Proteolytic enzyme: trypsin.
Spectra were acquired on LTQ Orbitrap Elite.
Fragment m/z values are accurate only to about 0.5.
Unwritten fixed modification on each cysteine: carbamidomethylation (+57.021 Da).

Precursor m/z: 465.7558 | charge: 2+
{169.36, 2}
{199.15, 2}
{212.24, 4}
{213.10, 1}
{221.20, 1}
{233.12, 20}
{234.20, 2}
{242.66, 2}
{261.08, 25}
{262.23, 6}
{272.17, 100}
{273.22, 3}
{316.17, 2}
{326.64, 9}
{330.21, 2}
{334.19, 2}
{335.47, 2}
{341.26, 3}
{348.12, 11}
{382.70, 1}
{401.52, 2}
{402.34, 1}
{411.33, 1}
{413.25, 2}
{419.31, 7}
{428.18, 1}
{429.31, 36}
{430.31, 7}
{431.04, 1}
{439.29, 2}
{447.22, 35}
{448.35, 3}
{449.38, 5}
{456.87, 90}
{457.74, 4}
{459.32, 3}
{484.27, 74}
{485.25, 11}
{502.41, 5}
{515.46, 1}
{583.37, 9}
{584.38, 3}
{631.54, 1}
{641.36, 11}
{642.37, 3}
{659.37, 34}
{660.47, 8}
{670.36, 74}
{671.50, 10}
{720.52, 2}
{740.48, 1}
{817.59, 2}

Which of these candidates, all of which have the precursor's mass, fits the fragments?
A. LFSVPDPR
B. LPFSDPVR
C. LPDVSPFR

(A)

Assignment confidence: 0.99
Fragment assignments: {"233.12": "a2", "242.66": "y4 2+", "261.08": "b2", "272.17": "y2", "326.64": "y6-H2O 2+", "330.21": "b3-H2O", "348.12": "b3", "419.31": "a4", "429.31": "b4-H2O", "430.31": "b4-H2O isotope", "447.22": "b4", "448.35": "b4 isotope", "456.87": "prec-H2O 2+", "484.27": "y4", "485.25": "y4 isotope", "583.37": "y5", "584.38": "y5 isotope", "641.36": "b6-H2O", "659.37": "b6", "660.47": "b6 isotope", "670.36": "y6", "671.50": "y6 isotope"}